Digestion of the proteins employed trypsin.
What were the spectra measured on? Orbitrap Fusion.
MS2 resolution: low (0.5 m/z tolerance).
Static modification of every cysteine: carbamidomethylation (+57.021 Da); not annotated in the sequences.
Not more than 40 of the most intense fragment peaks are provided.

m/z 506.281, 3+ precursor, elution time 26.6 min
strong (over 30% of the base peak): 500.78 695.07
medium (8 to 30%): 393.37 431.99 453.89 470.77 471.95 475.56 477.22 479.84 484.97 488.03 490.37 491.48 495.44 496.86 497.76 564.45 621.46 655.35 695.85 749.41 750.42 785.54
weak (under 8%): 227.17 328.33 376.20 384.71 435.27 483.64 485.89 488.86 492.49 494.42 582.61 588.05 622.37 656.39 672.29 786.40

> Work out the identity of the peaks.
435.27 y3; 564.45 y4; 749.41 y6; 431.99 y7++; 621.46 y10++; 695.07 y11++; 655.35 b5; 384.71 b6++; 477.22 b8++; 491.48 y8-H2O++; 656.39 b5 isotope; 750.42 y6 isotope

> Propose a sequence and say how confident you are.
KFIEHIGQEFLR
Conf.: firm
Lower-ranked matches: -

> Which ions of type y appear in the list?
y3, y4, y6, y7, y10 and y11.

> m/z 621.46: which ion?
You are looking at y10++ at m/z 621.46, which corresponds to the last 10 residues (IEHIGQEFLR), charge 2+.